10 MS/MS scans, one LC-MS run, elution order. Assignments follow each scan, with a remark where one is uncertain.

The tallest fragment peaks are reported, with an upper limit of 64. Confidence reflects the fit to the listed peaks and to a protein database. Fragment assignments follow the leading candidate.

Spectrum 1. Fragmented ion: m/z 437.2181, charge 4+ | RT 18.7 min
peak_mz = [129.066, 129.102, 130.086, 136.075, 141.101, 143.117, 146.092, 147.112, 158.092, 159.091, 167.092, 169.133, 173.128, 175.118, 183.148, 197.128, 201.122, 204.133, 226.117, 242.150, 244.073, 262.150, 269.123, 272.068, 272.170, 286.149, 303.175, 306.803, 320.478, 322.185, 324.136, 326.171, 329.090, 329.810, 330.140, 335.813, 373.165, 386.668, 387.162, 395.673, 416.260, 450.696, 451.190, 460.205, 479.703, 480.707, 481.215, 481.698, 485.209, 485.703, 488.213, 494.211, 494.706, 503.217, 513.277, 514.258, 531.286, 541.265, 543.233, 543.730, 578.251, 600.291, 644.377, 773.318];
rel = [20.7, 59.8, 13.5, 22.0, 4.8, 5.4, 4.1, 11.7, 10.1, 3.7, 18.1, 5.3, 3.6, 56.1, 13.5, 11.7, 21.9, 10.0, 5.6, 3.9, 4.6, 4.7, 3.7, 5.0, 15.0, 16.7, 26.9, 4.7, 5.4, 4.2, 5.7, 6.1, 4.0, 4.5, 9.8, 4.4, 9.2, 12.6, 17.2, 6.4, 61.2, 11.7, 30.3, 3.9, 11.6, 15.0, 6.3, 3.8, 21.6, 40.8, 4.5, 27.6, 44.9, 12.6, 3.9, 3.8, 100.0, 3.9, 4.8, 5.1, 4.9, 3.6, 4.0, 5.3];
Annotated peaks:
175.118 → y1 +R
303.175 → y2 +Q
416.260 → y3 +L
531.286 → y4 +D
395.673 → b6^2
306.803 → b7^3 +Q
503.217 → b8^2 +S
335.813 → b8^3
158.092 → y1-17
286.149 → y2-17
513.277 → y4-18
514.258 → y4-17
272.068 → b2-17
329.090 → b3-17
578.251 → b5-18
773.318 → b6-17
386.668 → b6-18^2
387.162 → b6-17^2
450.696 → b7-18^2
451.190 → b7-17^2
494.211 → b8-18^2
494.706 → b8-17^2
543.233 → b9-17^2
242.150 → internal LQ
326.171 → internal PID
460.205 → internal HH[Carbamidomethyl]Q
543.730 → b9-17^2 isotope
Proposed peptide: QC[Carbamidomethyl]GIHH[Carbamidomethyl]QSPIDLQR (tentative); else QC[Carbamidomethyl]GIH[Carbamidomethyl]HQSPIDLQR (speculative)
Too few site-determining ions to place the modification firmly.

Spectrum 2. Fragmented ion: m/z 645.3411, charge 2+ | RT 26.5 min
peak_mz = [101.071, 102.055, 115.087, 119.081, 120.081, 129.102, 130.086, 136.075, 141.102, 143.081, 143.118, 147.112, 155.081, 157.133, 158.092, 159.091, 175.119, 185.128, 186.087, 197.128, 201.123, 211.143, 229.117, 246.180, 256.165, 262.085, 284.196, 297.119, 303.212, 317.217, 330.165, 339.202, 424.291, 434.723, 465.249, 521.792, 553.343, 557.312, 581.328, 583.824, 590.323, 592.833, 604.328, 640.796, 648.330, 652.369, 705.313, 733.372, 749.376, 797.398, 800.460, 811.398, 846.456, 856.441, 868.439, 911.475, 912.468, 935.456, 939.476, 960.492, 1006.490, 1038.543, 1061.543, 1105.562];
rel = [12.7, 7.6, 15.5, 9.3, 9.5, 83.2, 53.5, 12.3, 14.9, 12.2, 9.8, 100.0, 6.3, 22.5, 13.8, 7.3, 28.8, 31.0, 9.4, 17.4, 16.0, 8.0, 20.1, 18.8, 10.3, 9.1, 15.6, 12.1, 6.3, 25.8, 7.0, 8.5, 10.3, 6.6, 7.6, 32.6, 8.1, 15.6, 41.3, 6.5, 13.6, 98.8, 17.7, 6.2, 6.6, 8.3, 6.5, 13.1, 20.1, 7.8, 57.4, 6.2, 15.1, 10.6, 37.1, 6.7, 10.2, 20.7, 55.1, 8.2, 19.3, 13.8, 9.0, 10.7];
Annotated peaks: no assignments
Proposed peptide: no peptide assigned

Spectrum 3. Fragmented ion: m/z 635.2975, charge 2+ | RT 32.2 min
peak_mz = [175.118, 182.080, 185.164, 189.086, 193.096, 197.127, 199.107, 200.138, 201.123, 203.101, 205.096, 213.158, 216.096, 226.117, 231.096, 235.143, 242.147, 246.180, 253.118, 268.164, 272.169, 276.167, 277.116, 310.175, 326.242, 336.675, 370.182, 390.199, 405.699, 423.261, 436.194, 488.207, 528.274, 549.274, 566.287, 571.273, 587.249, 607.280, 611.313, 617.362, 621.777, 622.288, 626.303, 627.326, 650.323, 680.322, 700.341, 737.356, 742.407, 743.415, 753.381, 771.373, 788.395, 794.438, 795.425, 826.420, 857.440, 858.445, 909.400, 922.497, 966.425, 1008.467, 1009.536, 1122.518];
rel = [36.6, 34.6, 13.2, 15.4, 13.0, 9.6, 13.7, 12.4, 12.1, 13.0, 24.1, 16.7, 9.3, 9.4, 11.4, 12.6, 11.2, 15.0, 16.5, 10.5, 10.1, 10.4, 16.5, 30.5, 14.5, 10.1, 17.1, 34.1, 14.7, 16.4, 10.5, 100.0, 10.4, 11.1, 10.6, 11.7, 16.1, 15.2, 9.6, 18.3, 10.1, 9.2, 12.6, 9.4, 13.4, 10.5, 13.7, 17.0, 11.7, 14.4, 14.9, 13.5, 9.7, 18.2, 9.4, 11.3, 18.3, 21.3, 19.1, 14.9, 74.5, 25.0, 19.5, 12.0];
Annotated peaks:
175.118 → y1 +R
276.167 → y2 +T
436.194 → y3 +C[Carbamidomethyl]
549.274 → y4 +I
650.323 → y5 +T
737.356 → y6 +S
909.400 → y7 +D[Carbamidomethyl]
966.425 → y8 +G
1122.518 → y10 +GV
205.096 → b2 +FG
Proposed peptide: FGVGD[Carbamidomethyl]STIC[Carbamidomethyl]TR (good)
Calculated mass: 1268.5819 Da | Mass error: -1.2 ppm | Protein: Cell surface protein (PTTT1_LOCUS20250, A0A8J9T4P2) | Position in protein: 324-334 | Organism: Phaeodactylum tricornutum | Stretches of unproven order: none

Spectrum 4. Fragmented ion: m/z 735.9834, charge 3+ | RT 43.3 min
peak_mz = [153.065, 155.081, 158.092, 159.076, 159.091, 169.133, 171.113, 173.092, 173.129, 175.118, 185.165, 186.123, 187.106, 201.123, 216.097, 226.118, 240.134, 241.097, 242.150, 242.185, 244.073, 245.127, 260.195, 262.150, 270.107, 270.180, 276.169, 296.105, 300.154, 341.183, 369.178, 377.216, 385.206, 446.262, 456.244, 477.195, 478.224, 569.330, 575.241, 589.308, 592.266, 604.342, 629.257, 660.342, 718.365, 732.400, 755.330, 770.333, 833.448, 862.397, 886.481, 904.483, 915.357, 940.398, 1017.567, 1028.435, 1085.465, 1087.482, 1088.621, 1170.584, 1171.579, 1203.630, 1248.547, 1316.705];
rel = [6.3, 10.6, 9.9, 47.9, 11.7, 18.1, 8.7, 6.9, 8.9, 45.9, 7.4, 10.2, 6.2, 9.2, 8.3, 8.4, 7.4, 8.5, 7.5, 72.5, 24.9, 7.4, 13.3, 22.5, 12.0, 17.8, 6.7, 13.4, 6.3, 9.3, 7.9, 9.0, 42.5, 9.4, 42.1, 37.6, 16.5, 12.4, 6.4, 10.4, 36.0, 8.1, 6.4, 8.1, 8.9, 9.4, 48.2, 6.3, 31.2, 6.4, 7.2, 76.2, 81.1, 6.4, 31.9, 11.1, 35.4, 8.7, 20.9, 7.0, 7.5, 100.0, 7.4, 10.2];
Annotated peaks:
175.118 → y1 +R
262.150 → y2 +S
478.224 → y4 +SE
592.266 → y5 +N
755.330 → y6 +Y
915.357 → y7 +C[Carbamidomethyl]
1028.435 → y8 +I
1085.465 → y9 +G
270.107 → b3 +DGP
369.178 → b4 +V
770.333 → b8
158.092 → y1-17
245.127 → y2-17
575.241 → y5-17
940.398 → b10-18
341.183 → a4
Proposed peptide: DGPVD[Carbamidomethyl]AGTSTYGIC[Carbamidomethyl]YNSESR (fair)

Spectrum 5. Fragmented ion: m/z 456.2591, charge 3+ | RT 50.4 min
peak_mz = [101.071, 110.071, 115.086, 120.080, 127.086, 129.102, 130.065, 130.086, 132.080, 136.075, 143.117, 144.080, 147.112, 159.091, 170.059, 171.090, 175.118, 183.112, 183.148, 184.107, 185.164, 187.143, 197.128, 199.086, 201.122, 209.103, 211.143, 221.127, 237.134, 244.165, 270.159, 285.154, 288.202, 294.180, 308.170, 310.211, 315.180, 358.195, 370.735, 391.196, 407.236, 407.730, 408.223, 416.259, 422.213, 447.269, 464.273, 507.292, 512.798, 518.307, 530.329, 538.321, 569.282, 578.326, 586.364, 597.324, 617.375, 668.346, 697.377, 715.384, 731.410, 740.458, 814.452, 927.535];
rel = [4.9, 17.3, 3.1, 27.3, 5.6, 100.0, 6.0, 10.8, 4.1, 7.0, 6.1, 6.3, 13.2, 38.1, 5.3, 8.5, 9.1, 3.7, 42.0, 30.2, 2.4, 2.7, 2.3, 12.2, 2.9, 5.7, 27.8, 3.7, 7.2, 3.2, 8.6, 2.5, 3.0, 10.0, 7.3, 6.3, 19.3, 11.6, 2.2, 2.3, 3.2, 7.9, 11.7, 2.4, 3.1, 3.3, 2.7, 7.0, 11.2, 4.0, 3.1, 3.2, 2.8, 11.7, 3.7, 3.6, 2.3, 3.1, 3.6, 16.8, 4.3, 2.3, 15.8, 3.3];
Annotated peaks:
147.112 → y1 +K
294.180 → y2 +F
408.223 → y3 +N
507.292 → y4 +V
578.326 → y5 +A
715.384 → y6 +H
358.195 → y6^2
814.452 → y7 +V
407.730 → y7^2
927.535 → y8 +I
464.273 → y8^2
512.798 → y9^2 +P
130.086 → y1-17
391.196 → y3-17
597.324 → y10-17^2
422.213 → b3-18
129.102 → a1
315.180 → a2
183.148 → internal PI-28
209.103 → internal HA
211.143 → internal PI
237.134 → internal VH
285.154 → internal AVN
308.170 → internal VHA
310.211 → internal PIV
407.236 → internal VHAV
447.269 → internal PIVH
518.307 → internal PIVHA
617.375 → internal PIVHAV
110.071 → imm(H)
120.080 → imm(F)
159.091 → imm(W)
Proposed peptide: [Carbamidomethyl]-VWPIVHAVNFK (fair)

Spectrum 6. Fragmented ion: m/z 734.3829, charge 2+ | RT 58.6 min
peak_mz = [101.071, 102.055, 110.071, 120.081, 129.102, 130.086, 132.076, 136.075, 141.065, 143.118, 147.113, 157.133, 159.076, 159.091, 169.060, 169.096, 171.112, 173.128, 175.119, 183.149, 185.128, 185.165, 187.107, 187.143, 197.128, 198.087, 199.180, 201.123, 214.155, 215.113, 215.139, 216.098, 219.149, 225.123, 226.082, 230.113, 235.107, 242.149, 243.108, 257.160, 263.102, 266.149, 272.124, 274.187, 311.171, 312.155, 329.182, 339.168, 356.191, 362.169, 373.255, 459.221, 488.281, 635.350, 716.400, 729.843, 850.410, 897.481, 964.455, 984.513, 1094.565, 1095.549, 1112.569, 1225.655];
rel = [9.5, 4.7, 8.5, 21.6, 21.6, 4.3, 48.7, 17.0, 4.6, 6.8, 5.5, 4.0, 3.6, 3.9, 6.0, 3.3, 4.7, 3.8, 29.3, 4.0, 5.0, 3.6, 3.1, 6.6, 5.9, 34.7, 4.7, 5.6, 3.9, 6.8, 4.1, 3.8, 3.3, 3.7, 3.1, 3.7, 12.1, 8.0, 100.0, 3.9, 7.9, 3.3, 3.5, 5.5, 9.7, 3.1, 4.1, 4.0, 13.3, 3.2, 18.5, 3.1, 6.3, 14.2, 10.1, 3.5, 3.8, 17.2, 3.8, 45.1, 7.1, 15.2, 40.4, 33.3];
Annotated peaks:
175.119 → y1 +R
274.187 → y2 +V
373.255 → y3 +V
488.281 → y4 +D
635.350 → y5 +F
897.481 → y7 +YV
984.513 → y8 +S
1112.569 → y9 +Q
1225.655 → y10 +I
243.108 → b2 +[Carbamidomethyl]-GQ
356.191 → b3 +I
257.160 → y2-17
716.400 → y6-18
1094.565 → y9-18
1095.549 → y9-17
226.082 → b2-17
339.168 → b3-17
215.113 → a2
198.087 → internal QS-18
214.155 → internal QI-28
216.098 → internal QS
235.107 → internal FD-28
242.149 → internal QI
263.102 → internal FD
311.171 → internal IQS-18
329.182 → internal IQS
362.169 → internal VFD
101.071 → imm(Q)
120.081 → imm(F)
136.075 → imm(Y)
Proposed peptide: [Carbamidomethyl]-GQIQSYVFDVVR (fair)

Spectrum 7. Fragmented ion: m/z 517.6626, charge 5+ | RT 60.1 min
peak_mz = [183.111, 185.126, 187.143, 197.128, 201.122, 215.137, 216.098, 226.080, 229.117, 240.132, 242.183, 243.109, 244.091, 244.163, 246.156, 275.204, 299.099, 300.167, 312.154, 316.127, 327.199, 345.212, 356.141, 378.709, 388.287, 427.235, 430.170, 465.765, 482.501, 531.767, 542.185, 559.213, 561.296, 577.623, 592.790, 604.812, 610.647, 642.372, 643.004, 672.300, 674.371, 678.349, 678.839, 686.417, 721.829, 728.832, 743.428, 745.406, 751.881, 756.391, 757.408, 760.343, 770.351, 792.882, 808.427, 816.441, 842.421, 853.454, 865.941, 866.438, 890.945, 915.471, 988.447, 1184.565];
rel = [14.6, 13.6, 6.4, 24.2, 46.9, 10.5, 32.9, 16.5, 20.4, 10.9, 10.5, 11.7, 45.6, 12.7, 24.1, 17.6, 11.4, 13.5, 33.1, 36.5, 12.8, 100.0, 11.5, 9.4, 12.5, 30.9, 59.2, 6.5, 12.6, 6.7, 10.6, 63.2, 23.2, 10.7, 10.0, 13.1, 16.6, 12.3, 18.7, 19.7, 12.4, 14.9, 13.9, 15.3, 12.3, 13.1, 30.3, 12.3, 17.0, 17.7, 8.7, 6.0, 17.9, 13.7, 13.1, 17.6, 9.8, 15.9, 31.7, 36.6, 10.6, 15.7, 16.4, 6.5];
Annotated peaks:
275.204 → y2 +KK
388.287 → y3 +L
743.428 → y6 +PEE
604.812 → y9^2 +H[Carbamidomethyl]RD
678.349 → y10^2 +F
751.881 → y11^2 +F
808.427 → y12^2 +L
865.941 → y13^2 +D
577.623 → y13^3
915.471 → y14^2 +V
610.647 → y14^3
643.004 → y15^3 +P
244.091 → b2 +NE
430.170 → b3 +W
559.213 → b4 +E
226.080 → b2-18
542.185 → b4-17
216.098 → a2
312.154 → internal PVD
356.141 → internal PEE
866.438 → y13^2 isotope
Proposed peptide: NEWEVPVDLFFH[Carbamidomethyl]RDPEELKK (tentative); else NEWEVPVDLFFHRD[Carbamidomethyl]PEELKK (speculative)
Too few site-determining ions to place the modification firmly.

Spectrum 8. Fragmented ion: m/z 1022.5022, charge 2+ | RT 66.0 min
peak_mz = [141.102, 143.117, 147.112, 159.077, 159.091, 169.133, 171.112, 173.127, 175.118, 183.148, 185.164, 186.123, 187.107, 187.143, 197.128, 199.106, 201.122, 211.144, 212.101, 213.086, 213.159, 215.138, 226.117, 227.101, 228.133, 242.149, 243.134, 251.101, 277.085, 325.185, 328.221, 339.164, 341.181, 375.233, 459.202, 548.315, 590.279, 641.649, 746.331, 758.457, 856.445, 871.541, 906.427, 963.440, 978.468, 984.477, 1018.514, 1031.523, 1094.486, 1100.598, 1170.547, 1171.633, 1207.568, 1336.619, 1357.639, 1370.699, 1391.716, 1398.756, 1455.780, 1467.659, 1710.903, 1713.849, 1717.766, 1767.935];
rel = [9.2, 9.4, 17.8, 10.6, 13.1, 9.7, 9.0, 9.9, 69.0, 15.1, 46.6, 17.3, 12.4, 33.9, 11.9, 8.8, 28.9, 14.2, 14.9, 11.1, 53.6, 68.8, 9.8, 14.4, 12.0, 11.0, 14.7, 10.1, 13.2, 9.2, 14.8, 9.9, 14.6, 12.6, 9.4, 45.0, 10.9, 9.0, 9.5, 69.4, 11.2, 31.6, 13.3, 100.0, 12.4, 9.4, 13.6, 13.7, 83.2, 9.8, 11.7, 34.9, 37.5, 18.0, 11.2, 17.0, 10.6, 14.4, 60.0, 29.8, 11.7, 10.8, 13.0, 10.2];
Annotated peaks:
175.118 → y1 +R
375.233 → y3 +SI
906.427 → y8
963.440 → y9 +G
1094.486 → y10 +M
1207.568 → y11 +L
1336.619 → y12 +E
1467.659 → y13 +M
1717.766 → y15 +SY
213.159 → b2 +VI
185.164 → a2
Proposed peptide: VILSYMELMGSQNSDSIR selected as M+1 (firm)
Calculated mass: 2041.9813 Da | Protein: Beta-adaptin appendage C-terminal subdomain domain-containing protein (PtAP1/2beta, B7S4C6) | Position in protein: 266-283 | Organism: Phaeodactylum tricornutum | Stretches of unproven order: V1-I2, S4-Y5, S11-D15, S16-I17

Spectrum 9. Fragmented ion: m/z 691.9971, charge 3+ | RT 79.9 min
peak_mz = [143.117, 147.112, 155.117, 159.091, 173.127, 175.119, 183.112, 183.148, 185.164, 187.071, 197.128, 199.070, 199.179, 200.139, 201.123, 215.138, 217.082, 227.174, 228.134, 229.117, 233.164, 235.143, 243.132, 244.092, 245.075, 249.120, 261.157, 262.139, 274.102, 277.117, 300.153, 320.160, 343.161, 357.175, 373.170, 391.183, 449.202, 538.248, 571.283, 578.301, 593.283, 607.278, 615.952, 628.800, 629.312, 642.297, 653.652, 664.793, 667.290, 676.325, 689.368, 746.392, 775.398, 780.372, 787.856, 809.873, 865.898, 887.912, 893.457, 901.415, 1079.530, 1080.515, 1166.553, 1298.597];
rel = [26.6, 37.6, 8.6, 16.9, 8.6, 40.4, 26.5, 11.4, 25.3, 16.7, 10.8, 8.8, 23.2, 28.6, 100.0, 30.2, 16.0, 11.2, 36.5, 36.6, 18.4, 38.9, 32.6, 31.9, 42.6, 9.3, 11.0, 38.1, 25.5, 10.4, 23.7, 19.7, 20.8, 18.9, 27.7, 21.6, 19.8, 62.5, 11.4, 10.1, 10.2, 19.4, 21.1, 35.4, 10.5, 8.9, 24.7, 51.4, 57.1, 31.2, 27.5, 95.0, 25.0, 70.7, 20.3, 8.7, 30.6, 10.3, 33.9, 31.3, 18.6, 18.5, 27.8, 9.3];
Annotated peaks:
147.112 → y1 +K
262.139 → y2 +D
391.183 → y3 +E
538.248 → y4 +F
667.290 → y5 +E
780.372 → y6 +L
893.457 → y7 +L
1079.530 → y9 +GE
1166.553 → y10 +S
320.160 → b3 +VYG
676.325 → b6 +LDQ
775.398 → b7 +V
373.170 → y3-18
235.143 → a2
274.102 → internal SGE
300.153 → internal GEL
343.161 → internal DQV
357.175 → internal LDQ
449.202 → internal YGLD
Proposed peptide: VYGLDQVMSGELLEFEDK selected as M+2 (fair); else VYGLDQ[Deamidated]VMSGELLEFEDK selected as M+1 (speculative)
A deamidated peptide is hard to tell from a heavier isotope of the unmodified one.
Protein: ATP synthase subunit alpha, chloroplastic (atpA, A0T0F1) | Position in protein: 42-59 | Organism: Phaeodactylum tricornutum

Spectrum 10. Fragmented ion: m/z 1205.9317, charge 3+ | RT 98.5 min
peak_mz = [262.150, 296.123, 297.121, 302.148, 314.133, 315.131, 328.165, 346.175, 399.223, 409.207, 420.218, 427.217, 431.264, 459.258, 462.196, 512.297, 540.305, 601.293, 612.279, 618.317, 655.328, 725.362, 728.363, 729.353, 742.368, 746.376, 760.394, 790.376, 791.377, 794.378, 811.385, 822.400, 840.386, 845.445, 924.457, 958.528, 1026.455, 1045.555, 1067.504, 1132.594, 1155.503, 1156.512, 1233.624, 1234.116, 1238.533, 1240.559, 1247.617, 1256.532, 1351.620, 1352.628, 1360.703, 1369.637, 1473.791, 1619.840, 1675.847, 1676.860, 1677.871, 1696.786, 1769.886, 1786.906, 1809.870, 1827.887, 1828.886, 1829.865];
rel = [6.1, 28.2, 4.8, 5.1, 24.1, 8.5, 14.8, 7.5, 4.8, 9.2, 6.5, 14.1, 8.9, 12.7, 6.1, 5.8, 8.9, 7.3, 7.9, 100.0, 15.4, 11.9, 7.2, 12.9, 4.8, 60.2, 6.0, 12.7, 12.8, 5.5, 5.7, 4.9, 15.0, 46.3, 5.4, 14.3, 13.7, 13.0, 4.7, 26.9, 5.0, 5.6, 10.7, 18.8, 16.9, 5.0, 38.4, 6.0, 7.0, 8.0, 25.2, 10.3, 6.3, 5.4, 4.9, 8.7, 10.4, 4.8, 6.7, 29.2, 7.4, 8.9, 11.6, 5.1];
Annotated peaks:
262.150 → y2 +SR
420.218 → y4 +GT
618.317 → y6 +PT
746.376 → y7 +Q
845.445 → y8 +V
958.528 → y9 +L
1045.555 → y10 +S
1132.594 → y11 +S
1247.617 → y12 +D
1360.703 → y13 +I
1473.791 → y14 +L
1786.906 → y17 +PDT
346.175 → b3 +FTP
459.258 → b4 +I
760.394 → b7 +PGF
1827.887 → b16
601.293 → y6-17
728.363 → y7-18
729.353 → y7-17
1769.886 → y17-17
328.165 → b3-18
1696.786 → b15-18
1809.870 → b16-18
431.264 → a4
296.123 → internal PDT-18
302.148 → internal PGF
314.133 → internal PDT
427.217 → internal TLPD
540.305 → internal PDTLI
612.279 → internal PGFFY
655.328 → internal PDTLID
725.362 → internal PGFFYL
1828.886 → b16 isotope
Proposed peptide: FTPIPGFFYLDADETLPDTLIDSSLVQPTGTSR selected as M+2 (good)
Calculated mass: 3612.7876 Da | Protein: E1 ubiquitin-activating enzyme (hUba1, B7G3Z1) | Position in protein: 400-432 | Organism: Phaeodactylum tricornutum | Stretches of unproven order: F1-P3, P5-F7, F8-L16, P17-T19, P28-T29, G30-T31, S32-R33

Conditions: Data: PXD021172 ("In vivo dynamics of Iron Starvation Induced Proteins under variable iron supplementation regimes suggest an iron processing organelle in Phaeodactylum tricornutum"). The sample comes from Phaeodactylum tricornutum. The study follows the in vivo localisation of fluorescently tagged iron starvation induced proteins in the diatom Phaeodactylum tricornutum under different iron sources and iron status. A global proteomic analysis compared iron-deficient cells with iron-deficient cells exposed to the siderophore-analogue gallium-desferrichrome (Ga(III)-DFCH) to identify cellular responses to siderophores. Recorded for this sample: material: cells. Proteins were cut into peptides with trypsin. Instrument for these spectra: Q Exactive Plus.